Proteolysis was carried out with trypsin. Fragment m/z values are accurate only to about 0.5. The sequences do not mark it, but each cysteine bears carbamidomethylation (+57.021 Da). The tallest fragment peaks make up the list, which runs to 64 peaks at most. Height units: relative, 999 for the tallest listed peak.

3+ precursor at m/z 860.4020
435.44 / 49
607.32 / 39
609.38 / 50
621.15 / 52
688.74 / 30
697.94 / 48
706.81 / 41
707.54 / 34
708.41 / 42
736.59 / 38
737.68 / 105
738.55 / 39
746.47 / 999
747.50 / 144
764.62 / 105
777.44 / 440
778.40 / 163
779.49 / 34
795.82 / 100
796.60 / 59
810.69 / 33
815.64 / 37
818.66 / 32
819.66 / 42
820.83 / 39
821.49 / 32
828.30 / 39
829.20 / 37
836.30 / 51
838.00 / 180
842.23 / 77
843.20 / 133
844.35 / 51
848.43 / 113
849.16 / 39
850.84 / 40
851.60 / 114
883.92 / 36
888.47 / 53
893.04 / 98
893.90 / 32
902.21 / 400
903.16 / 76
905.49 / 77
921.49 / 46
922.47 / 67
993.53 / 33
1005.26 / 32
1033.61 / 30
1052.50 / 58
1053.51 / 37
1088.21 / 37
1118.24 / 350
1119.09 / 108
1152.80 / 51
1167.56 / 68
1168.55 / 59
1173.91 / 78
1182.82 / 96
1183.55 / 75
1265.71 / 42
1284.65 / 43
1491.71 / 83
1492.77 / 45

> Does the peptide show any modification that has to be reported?
No modifications to list.

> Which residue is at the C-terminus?
That is lysine (K).

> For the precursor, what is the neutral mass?
M = (m/z − 1.00728) × 3 = 2578.184 Da.

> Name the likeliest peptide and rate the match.
SQEPEERPVTSTADFQPAGFEEK, confident, 99%

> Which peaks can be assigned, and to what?
y7+ (777.44) | b16++ (902.21) | y20++ (1118.24) | b15++ (838.00) | y7+ iso1 (778.40) | y14++ or b14++ (764.62) | b16-H2O++ (893.04) | y21++ (1182.82) | y8+ (905.49) | y10+ (1167.56) | y10+ iso1 (1168.55) | y8-NH3+ (888.47) | b21++ (1152.80) | y5+ (609.38) | b20++ (1088.21)

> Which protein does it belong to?
Titin (CGI_10016808, K1R2G8), residues 3593 to 3615; the same sequence is also encoded elsewhere (other genes: 3).